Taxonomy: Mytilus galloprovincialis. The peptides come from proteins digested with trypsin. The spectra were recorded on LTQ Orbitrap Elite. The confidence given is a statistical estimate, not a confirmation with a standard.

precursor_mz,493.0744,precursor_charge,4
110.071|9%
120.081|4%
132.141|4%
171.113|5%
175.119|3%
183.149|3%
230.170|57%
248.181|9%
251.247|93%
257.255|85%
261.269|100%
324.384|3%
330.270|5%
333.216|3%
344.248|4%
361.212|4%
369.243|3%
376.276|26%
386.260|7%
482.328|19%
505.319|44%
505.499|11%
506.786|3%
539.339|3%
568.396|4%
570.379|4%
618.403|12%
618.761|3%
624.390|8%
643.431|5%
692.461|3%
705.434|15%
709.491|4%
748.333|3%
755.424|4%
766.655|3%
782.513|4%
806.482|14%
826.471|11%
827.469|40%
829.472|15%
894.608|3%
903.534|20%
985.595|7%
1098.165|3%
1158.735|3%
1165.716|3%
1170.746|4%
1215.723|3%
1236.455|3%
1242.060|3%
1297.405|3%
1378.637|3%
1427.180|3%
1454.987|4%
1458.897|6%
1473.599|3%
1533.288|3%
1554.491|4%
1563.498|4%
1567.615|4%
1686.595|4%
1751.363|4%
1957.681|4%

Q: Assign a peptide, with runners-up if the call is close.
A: {"(tmt)-RIPLK(tmt)PTSIEK(tmt)": "99%"}

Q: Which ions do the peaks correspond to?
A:
* 230.170 = intact tag
* 376.276 = y1
* 482.328 = b2-NH3
* 505.319 = y2
* 618.403 = y3
* 692.461 = b4-NH3
* 705.434 = y4
* 709.491 = b4
* 806.482 = y5
* 903.534 = y6